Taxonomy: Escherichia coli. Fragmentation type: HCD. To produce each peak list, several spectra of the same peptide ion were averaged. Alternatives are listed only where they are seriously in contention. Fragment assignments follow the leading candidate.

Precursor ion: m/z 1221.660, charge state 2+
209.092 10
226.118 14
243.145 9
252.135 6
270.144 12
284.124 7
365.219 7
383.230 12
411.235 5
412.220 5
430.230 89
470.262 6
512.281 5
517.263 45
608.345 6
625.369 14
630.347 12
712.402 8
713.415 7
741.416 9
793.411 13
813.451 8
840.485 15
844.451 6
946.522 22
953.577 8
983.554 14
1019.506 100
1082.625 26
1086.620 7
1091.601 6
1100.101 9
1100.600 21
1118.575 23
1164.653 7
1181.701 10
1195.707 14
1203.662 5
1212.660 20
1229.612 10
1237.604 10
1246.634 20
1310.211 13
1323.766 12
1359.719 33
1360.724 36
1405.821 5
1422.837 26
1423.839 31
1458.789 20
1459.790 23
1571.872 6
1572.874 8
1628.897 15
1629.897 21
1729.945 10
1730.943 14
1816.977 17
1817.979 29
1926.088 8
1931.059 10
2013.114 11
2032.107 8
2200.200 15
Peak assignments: [(430.230, "y4"), (517.263, "y5 +S"), (630.347, "y6 +L"), (793.411, "y7 +Y"), (1019.506, "y9 +PE"), (1118.575, "y10 +V"), (1360.724, "y12 +IQ(deam)"), (1459.790, "y13 +V"), (1572.874, "y14 +L"), (1629.897, "y15 +G"), (1730.943, "y16 +T"), (1817.979, "y17 +S"), (1931.059, "y18 +L"), (2032.107, "y19 +T"), (2200.200, "y21 +PA"), (1100.600, "y21++"), (1164.653, "y22++ +K"), (243.145, "b2 +NK"), (411.235, "b4 +PA"), (512.281, "b5 +T"), (625.369, "b6 +L"), (712.402, "b7 +S"), (813.451, "b8 +T"), (983.554, "b10 +GL"), (1082.625, "b11 +V"), (1195.707, "b12 +I"), (1423.839, "b14 +Q(deam)V"), (1926.088, "b18"), (2013.114, "b19 +S"), (412.220, "y4-H2O"), (1229.612, "y11-H2O"), (1091.601, "y21-H2O++"), (226.118, "b2-NH3"), (608.345, "b6-NH3"), (1405.821, "b14-H2O"), (1212.660, "p-H2O++"), (252.135, "int(PAT-H2O)"), (270.144, "int(PAT)"), (284.124, "int(PGE)"), (383.230, "int(PATL)"), (470.262, "int(PATLS)"), (713.415, "b7 isotope")]
Likeliest peptide: NKPATLSTGLVIQ(deam)VPEYLSPGEK, 99%
Modified residues: deamidation on Q13 | Elemental formula: C110H180N26O36 | Species: Escherichia coli